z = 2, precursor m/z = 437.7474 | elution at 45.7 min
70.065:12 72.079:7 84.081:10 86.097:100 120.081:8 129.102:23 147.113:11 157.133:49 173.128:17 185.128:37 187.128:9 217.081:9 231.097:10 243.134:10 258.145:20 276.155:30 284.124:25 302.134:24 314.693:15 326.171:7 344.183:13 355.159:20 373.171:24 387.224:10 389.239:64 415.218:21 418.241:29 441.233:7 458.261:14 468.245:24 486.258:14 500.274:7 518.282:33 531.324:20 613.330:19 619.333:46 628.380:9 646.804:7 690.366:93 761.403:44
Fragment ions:
imm. L/I 86.097
y6 690.366
y3 389.239
a2 157.133
y5 619.333
y7 761.403
b2 185.128
y4 518.282
y2 276.155
int ATE-H2O 284.124
int AATE 373.171
b5-H2O 468.245
int ATE 302.134
y1-H2O 129.102
int ATEL 415.218
y2-H2O 258.145
a5 458.261
b5 486.258
int TEL 344.183
y1 147.113
int TE 231.097
imm. K-NH3 84.081
int EL 243.134
y4-H2O 500.274
int TEL-H2O 326.171
Rank 1: IAATELEK (0.99)
Mods: none | Elemental formula: C38H67N9O14 | Monoisotopic mass: 873.4807 Da | Backbone bonds with an ion: 7 of 7 | Protein: Troponin I, fast skeletal muscle (Tnni2, P13412) | Residues: 25-32 | Protein's organism: Mus musculus | Cleavage: one end was not made by the enzyme | Order not shown by the fragments: none

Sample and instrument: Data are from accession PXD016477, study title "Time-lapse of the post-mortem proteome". Sampled organism(s): Mus musculus. Conditions of this sample: strain: CBB6F1; material: mandible (dentary); genotype: wild type; treatment: post-mortem at 21 °C; time: 24 h post-mortem. The sample was digested using trypsin. The data come from Q Exactive.